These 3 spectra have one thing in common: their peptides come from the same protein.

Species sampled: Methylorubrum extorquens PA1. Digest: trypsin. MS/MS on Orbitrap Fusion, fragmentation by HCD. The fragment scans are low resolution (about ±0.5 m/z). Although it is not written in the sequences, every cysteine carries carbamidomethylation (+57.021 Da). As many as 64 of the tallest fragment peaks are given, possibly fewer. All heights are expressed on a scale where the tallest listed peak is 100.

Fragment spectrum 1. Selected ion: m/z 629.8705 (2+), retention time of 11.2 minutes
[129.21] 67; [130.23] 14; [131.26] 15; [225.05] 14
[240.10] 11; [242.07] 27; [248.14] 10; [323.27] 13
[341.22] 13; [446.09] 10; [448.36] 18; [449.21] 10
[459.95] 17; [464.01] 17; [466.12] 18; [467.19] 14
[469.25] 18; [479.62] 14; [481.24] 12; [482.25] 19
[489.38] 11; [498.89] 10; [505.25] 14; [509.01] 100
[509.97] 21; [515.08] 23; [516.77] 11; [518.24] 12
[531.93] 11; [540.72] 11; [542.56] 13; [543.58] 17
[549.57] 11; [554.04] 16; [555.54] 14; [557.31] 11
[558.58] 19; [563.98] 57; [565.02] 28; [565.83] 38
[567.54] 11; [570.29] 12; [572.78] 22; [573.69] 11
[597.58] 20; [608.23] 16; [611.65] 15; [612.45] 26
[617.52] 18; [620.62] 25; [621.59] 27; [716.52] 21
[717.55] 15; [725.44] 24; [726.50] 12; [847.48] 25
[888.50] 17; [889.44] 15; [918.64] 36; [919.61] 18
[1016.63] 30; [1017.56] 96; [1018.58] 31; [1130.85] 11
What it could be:
1) KIVAMVQKGER (high)
Assignments:
[129.21] 67 ?; [130.23] 14 ?; [131.26] 15 ?; [225.05] 14 ?
[240.10] 11 ?; [242.07] 27 b2; [248.14] 10 ?; [323.27] 13 b3-H2O
[341.22] 13 b3; [446.09] 10 ?; [448.36] 18 ?; [449.21] 10 ?
[459.95] 17 y8²⁺; [464.01] 17 ?; [466.12] 18 ?; [467.19] 14 ?
[469.25] 18 ?; [479.62] 14 ?; [481.24] 12 ?; [482.25] 19 ?
[489.38] 11 y4; [498.89] 10 ?; [505.25] 14 ?; [509.01] 100 ?
[509.97] 21 ?; [515.08] 23 ?; [516.77] 11 ?; [518.24] 12 ?
[531.93] 11 ?; [540.72] 11 ?; [542.56] 13 ?; [543.58] 17 b5
[549.57] 11 ?; [554.04] 16 ?; [555.54] 14 ?; [557.31] 11 ?
[558.58] 19 ?; [563.98] 57 ?; [565.02] 28 ?; [565.83] 38 y10²⁺
[567.54] 11 ?; [570.29] 12 ?; [572.78] 22 ?; [573.69] 11 ?
[597.58] 20 ?; [608.23] 16 ?; [611.65] 15 ?; [612.45] 26 ?
[617.52] 18 y5; [620.62] 25 ?; [621.59] 27 ?; [716.52] 21 y6
[717.55] 15 ?; [725.44] 24 ?; [726.50] 12 ?; [847.48] 25 y7
[888.50] 17 ?; [889.44] 15 ?; [918.64] 36 y8; [919.61] 18 y8 iso1
[1016.63] 30 ?; [1017.56] 96 y9; [1018.58] 31 y9 iso1; [1130.85] 11 y10

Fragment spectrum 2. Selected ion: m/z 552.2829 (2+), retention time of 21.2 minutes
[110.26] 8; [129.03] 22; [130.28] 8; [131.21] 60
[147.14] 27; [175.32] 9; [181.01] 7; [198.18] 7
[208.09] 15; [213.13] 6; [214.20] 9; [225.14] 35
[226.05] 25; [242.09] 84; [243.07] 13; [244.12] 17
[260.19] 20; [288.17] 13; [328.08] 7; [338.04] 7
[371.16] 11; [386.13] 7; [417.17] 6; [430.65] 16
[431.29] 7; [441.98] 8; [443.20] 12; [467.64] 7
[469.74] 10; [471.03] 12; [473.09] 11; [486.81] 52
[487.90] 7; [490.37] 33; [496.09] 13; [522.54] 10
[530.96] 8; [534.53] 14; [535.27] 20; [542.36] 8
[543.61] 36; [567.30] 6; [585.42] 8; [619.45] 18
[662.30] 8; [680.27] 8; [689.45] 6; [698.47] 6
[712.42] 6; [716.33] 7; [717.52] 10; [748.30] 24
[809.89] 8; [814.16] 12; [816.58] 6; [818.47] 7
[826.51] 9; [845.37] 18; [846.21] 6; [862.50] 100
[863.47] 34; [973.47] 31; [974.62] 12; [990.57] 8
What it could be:
1) LQNEETELK (high)
Assignments:
[110.26] 8 ?; [129.03] 22 y1-H2O; [130.28] 8 ?; [131.21] 60 ?
[147.14] 27 y1; [175.32] 9 ?; [181.01] 7 ?; [198.18] 7 ?
[208.09] 15 ?; [213.13] 6 ?; [214.20] 9 a2; [225.14] 35 b2-NH3
[226.05] 25 ?; [242.09] 84 b2; [243.07] 13 ?; [244.12] 17 ?
[260.19] 20 y2; [288.17] 13 ?; [328.08] 7 a3; [338.04] 7 b3-H2O
[371.16] 11 y3-H2O; [386.13] 7 ?; [417.17] 6 ?; [430.65] 16 ?
[431.29] 7 ?; [441.98] 8 ?; [443.20] 12 ?; [467.64] 7 ?
[469.74] 10 ?; [471.03] 12 ?; [473.09] 11 ?; [486.81] 52 ?
[487.90] 7 ?; [490.37] 33 y4; [496.09] 13 y8²⁺; [522.54] 10 ?
[530.96] 8 ?; [534.53] 14 ?; [535.27] 20 ?; [542.36] 8 ?
[543.61] 36 precursor-H2O²⁺; [567.30] 6 ?; [585.42] 8 ?; [619.45] 18 y5
[662.30] 8 ?; [680.27] 8 ?; [689.45] 6 ?; [698.47] 6 b6-NH3
[712.42] 6 ?; [716.33] 7 ?; [717.52] 10 ?; [748.30] 24 y6
[809.89] 8 ?; [814.16] 12 ?; [816.58] 6 ?; [818.47] 7 ?
[826.51] 9 b7-H2O; [845.37] 18 y7-NH3; [846.21] 6 y7-NH3 iso1; [862.50] 100 y7
[863.47] 34 y7 iso1; [973.47] 31 ?; [974.62] 12 ?; [990.57] 8 y8

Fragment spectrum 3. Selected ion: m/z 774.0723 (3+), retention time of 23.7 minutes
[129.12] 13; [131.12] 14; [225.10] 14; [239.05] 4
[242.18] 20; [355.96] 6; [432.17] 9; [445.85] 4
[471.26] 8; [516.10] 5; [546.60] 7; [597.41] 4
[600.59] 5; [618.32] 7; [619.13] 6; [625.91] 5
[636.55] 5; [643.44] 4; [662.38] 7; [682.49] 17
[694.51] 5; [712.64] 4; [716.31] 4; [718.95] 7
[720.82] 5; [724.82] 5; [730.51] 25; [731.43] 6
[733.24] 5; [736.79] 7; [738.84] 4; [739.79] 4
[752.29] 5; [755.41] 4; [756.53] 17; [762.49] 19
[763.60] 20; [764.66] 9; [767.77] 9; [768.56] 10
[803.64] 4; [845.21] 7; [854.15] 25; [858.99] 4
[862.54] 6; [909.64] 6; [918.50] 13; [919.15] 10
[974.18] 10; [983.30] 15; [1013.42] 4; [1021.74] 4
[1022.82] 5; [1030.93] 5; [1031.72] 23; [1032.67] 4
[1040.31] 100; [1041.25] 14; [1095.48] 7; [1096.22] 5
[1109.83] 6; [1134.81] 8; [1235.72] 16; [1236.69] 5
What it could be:
1) LQNEETELKTGGGTVTSAQTKK (high)
Assignments:
[129.12] 13 y1-H2O; [131.12] 14 ?; [225.10] 14 b2-NH3; [239.05] 4 ?
[242.18] 20 b2; [355.96] 6 ?; [432.17] 9 y8²⁺; [445.85] 4 ?
[471.26] 8 ?; [516.10] 5 ?; [546.60] 7 ?; [597.41] 4 b5-NH3
[600.59] 5 ?; [618.32] 7 ?; [619.13] 6 ?; [625.91] 5 ?
[636.55] 5 ?; [643.44] 4 ?; [662.38] 7 y6; [682.49] 17 y14²⁺
[694.51] 5 ?; [712.64] 4 ?; [716.31] 4 ?; [718.95] 7 ?
[720.82] 5 ?; [724.82] 5 ?; [730.51] 25 ?; [731.43] 6 ?
[733.24] 5 ?; [736.79] 7 ?; [738.84] 4 ?; [739.79] 4 ?
[752.29] 5 ?; [755.41] 4 ?; [756.53] 17 ?; [762.49] 19 ?
[763.60] 20 y7; [764.66] 9 y7 iso1; [767.77] 9 ?; [768.56] 10 precursor-H2O³⁺
[803.64] 4 y16²⁺; [845.21] 7 ?; [854.15] 25 y17²⁺; [858.99] 4 ?
[862.54] 6 y8; [909.64] 6 ?; [918.50] 13 y18²⁺; [919.15] 10 ?
[974.18] 10 y19-H2O²⁺; [983.30] 15 y19²⁺; [1013.42] 4 ?; [1021.74] 4 ?
[1022.82] 5 ?; [1030.93] 5 ?; [1031.72] 23 ?; [1032.67] 4 ?
[1040.31] 100 y20²⁺; [1041.25] 14 ?; [1095.48] 7 ?; [1096.22] 5 ?
[1109.83] 6 ?; [1134.81] 8 y12; [1235.72] 16 y13; [1236.69] 5 y13 iso1

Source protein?
RNA polymerase sigma factor RpoD (rpoD, A0A2N9AYB8).

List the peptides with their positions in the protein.
LQNEETELK (276-284), LQNEETELKTGGGTVTSAQTKK (276-297), KIVAMVQKGER (413-423).

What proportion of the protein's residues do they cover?
The protein has 666 residues and they cover 33 of them (5%).